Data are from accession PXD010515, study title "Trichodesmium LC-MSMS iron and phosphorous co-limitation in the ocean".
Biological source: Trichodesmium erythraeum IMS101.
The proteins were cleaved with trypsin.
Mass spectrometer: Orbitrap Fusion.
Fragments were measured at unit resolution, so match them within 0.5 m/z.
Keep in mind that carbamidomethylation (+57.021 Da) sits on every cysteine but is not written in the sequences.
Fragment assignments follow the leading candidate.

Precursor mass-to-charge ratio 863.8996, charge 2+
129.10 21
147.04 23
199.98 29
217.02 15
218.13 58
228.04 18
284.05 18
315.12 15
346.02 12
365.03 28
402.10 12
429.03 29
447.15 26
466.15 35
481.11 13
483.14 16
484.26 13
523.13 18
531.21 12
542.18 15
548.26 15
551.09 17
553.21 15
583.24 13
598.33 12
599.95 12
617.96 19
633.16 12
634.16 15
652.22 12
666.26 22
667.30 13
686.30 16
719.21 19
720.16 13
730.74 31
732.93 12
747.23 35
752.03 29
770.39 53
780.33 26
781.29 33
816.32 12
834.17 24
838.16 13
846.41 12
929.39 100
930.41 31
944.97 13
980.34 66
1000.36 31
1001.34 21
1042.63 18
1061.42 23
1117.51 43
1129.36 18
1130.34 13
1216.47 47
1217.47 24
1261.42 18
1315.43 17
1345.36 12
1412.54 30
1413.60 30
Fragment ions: 147.04: y1 +K; 218.13: y2 +A; 365.03: y3 +F; 466.15: y4 +T; 666.26: y6 +AE; 780.33: y7 +N; 980.34: y9 +SI; 1117.51: y10 +H; 217.02: b2 +TD; 346.02: b3 +E; 447.15: b4 +T; 747.23: b6 +YH; 834.17: b7 +S; 1061.42: b9 +IN; 531.21: b9²⁺; 1261.42: b11 +AE; 129.10: y1-H2O; 429.03: b4-H2O; 816.32: b7-H2O; 929.39: b8-H2O; 719.21: a6; 199.98: y2-H2O or b2-NH3; 930.41: b8-H2O 13C
Match: TDETYHSINAETFAK
Probability: 99%
Could also be: none
PTMs: none | Mass error: +0.0 ppm | Cleavages seen: 12 of 14 | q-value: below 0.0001 | Protein match: D-3-phosphoglycerate dehydrogenase (Tery_4196, Q10X24) | Species: Trichodesmium erythraeum | Neutral mass: 1725.785 Da